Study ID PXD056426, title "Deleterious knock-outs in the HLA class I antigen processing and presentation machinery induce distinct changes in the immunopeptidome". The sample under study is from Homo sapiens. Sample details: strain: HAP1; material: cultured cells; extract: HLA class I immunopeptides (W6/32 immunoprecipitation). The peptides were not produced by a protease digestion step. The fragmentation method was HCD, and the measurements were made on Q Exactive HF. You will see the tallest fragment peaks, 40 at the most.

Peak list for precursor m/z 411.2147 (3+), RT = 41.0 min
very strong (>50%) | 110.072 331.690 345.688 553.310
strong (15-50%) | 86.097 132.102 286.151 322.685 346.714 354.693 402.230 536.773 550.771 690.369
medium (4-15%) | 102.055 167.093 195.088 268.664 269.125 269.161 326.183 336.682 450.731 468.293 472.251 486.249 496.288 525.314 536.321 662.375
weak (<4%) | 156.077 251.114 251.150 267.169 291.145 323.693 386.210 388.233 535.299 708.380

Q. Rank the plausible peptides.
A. RELESREAEL (prob. 0.99)

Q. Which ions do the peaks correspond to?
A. Imm-L/I 86.10; b9²⁺ 550.77; y1 132.10; b2 286.15; b2-NH3 269.13; b8²⁺ 486.25; b7²⁺ 450.73; Imm-E 102.06; b6²⁺ 386.21